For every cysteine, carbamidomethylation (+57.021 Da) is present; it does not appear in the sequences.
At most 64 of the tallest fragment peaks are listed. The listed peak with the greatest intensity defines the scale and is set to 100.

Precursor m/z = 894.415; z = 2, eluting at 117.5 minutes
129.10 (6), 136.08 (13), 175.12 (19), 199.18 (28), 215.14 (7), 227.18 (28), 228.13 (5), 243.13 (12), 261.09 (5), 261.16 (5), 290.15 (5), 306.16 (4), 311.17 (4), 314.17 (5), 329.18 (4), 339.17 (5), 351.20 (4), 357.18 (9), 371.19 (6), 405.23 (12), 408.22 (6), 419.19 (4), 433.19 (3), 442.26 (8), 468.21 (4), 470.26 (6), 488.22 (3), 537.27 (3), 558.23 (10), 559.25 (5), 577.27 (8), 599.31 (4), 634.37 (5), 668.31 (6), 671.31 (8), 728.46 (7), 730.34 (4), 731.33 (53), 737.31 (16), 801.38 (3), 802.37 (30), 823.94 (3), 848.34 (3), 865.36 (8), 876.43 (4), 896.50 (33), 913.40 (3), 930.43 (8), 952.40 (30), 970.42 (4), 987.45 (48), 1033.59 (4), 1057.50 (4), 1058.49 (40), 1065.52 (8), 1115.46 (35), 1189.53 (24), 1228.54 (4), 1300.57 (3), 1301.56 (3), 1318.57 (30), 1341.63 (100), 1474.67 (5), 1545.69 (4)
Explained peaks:
mz,ion
175.12,y1
215.14,a2
228.13,internal-AGV
243.13,b2
261.09,internal-EM
290.15,y2
314.17,b3
357.18,internal-EAGV
371.19,b4
419.19,y3
442.26,a5
470.26,b5
730.34,b7
731.33,y6
801.38,b8
802.37,y7
913.40,y8-17
930.43,y8
970.42,y9-17
987.45,y9
1057.50,b11
1058.49,y10
1189.53,y11
1318.57,y12
1474.67,y14
1545.69,y15
Candidate: LEAGVEMAGQAPSQEDR (0.99)
Molecular formula: C72H118N22O29S; Backbone bonds with an ion: 13 of 16; Protein match: Talin-1 (TLN1, Q9Y490)

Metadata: The sample under study is from Homo sapiens. Recorded for this sample: material: peripheral blood mononuclear cell nuclear extract; treatment: none (nuclear proteome); extract: nuclear extract, FASP digest; method: label-free, SAX fractionation; fraction: SAX pH 11. Fragmentation by HCD.